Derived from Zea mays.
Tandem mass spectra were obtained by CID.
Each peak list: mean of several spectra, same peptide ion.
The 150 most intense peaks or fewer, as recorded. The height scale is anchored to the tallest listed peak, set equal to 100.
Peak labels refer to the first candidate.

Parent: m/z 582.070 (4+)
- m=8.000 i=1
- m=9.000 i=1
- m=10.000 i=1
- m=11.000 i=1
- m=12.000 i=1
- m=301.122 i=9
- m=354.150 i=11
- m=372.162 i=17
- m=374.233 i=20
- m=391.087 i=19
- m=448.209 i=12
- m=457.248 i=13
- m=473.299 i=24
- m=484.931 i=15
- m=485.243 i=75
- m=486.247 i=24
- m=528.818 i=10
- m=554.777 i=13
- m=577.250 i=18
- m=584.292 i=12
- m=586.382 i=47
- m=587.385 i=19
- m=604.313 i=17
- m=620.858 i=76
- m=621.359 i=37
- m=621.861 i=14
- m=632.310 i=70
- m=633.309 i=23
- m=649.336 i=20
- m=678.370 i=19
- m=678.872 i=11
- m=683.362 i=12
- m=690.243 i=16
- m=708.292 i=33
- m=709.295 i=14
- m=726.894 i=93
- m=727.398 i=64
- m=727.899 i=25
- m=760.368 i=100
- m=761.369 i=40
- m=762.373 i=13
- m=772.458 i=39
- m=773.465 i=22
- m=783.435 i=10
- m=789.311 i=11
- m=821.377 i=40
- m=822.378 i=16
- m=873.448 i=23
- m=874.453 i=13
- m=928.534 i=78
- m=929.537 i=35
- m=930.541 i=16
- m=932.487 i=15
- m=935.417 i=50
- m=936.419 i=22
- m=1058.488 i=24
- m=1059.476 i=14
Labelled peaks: [(586.382, "y6"), (928.534, "y10"), (528.818, "y11^2+ +K"), (620.858, "y13^2+ +PS"), (678.370, "y14^2+ +D"), (726.894, "y15^2+ +P"), (484.931, "y15^3+"), (783.435, "y16^2+ +I"), (301.122, "b2 +HY"), (372.162, "b3 +A"), (485.243, "b4 +I"), (632.310, "b5 +F"), (760.368, "b6 +Q"), (873.448, "b7 +I"), (354.150, "b3-H2O"), (457.248, "a4"), (604.313, "a5"), (486.247, "b4 isotope"), (587.385, "y6 isotope"), (621.359, "y13^2+ isotope"), (621.861, "y13^2+ 2nd isotope"), (633.309, "b5 isotope"), (678.872, "y14^2+ isotope"), (727.398, "y15^2+ isotope"), (727.899, "y15^2+ 2nd isotope"), (761.369, "b6 isotope"), (762.373, "b6 2nd isotope"), (874.453, "b7 isotope"), (929.537, "y10 isotope"), (930.541, "y10 2nd isotope")]
Top hit: HYAIFQIPDPSKPSGTVAAVVK
How sure: 99%
Chemical formula: C108H169N27O30; Theoretical neutral mass: 2324.2529 Da; Explained intensity: 69%; Bond coverage: 11 of 21